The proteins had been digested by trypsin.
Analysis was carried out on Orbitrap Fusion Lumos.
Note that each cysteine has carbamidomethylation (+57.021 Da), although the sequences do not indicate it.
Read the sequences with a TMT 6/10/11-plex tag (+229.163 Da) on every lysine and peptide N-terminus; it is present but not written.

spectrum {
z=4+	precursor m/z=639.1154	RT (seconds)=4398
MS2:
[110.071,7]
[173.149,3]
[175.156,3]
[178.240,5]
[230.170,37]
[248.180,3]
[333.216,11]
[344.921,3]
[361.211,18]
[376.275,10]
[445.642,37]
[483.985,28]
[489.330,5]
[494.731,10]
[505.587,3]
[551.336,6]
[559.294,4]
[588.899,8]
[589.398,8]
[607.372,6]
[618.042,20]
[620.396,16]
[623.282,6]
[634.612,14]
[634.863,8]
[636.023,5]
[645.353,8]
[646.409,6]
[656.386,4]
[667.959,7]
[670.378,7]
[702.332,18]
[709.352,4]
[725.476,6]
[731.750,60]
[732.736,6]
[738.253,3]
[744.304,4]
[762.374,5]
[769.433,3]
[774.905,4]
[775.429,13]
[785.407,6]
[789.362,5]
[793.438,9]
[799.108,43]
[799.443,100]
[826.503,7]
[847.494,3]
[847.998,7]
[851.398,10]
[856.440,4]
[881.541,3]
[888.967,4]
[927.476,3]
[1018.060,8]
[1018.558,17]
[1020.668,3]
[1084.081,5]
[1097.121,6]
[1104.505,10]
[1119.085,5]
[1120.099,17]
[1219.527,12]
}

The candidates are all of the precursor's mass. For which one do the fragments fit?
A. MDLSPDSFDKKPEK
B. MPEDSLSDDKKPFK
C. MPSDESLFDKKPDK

B, namely MPEDSLSDDKKPFK. Matching b and y ions: 4 for A, 19 for B and 6 for C.

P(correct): 99%
Labelled peaks: 731.75 -> y13^3+, 445.64 -> y5^3+, 230.17 -> intact tag, 483.99 -> y6^3+, 618.04 -> y10^3+, 702.33 -> b4, 361.21 -> b1, 620.40 -> y3, 634.61 -> prec-18^4+, 1219.53 -> b9, 333.22 -> a1, 1104.51 -> b8, 376.28 -> y1, 645.35 -> b11^3+, 634.86 -> prec-17^4+, 667.96 -> y5^2+, 826.50 -> y8^2+, 1097.12 -> y13^2+, 725.48 -> y6^2+, 551.34 -> y8^3+, 489.33 -> y4^2+, 789.36 -> b5, 656.39 -> y11^3+